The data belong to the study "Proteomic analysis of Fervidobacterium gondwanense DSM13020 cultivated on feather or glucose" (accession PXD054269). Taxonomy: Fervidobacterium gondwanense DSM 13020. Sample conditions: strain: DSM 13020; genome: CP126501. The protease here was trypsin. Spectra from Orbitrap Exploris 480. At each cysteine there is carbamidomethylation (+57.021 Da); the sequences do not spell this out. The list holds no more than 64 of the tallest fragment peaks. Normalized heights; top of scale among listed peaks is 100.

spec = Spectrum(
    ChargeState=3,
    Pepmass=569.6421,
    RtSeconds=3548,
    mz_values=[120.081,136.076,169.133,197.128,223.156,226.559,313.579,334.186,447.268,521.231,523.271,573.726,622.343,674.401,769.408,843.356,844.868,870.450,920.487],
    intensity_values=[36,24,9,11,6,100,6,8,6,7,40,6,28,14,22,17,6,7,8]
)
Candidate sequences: {"LPVHINYTFVSSTTK": 0.90}
PTMs: none
Elemental formula: C79H123N19O23
Mass error: +0.3 ppm
Explained intensity: 59%
Backbone bonds with an ion: 6 of 14
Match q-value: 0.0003
Protein match: Carbohydrate ABC transporter substrate-binding protein, CUT1 family (SAMN02745226_00441, A0A1M7S4G9)
Position in protein: 299-313
Residues whose order the peaks leave open: L1-H4, I5-N6, S11-K15
Interpreted peaks: 523.271 -> y5 | 622.343 -> y6 | 769.408 -> y7 | 870.450 -> y8 | 447.268 -> b4 | 674.401 -> b6 | 920.487 -> b8-H2O | 169.133 -> internal PV-CO | 197.128 -> internal PV | 334.186 -> internal PVH | 120.081 -> F immonium | 136.076 -> Y immonium